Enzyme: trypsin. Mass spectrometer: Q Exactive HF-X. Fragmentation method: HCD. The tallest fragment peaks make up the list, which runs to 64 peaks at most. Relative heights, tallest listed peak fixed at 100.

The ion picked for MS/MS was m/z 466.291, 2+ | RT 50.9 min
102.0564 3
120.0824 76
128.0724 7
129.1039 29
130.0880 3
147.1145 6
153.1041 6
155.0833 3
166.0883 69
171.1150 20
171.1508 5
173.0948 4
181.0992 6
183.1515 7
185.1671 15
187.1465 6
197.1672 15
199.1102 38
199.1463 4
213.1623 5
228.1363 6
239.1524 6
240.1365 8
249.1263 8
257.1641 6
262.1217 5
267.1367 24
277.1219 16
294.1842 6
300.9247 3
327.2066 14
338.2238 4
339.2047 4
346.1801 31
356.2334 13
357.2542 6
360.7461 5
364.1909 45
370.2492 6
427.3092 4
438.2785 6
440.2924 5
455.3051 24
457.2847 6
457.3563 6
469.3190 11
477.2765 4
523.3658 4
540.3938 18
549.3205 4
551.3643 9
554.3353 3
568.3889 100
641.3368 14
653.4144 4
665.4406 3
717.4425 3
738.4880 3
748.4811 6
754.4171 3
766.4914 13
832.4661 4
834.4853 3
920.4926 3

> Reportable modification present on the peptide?
No modification to report.

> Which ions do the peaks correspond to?
120.08 is Imm-F; 166.09 is y1; 171.12 is int PT-CO; 171.15 is int VV-CO; 181.10 is int PT-H2O; 185.17 is int VI-CO; 199.11 is int PT; 199.15 is int VV; 213.16 is int VI; 228.14 is int QV; 239.15 is b2-H2O; 240.14 is b2-NH3; 249.13 is y2-H2O; 257.16 is b2; 267.14 is y2; 327.21 is int QVV; 338.22 is b3-H2O; 339.20 is b3-NH3; 346.18 is y3-H2O; 356.23 is b3; 364.19 is y3; 427.31 is a4; 438.28 is b4-NH3; 440.29 is int QVVI; 455.31 is b4; 457.28 is p-H2O++; 477.28 is y4; 540.39 is a5; 551.36 is b5-NH3; 568.39 is b5; 665.44 is b6; 748.48 is b7-H2O; 766.49 is b7

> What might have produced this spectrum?
- KQVVIPTF - 99%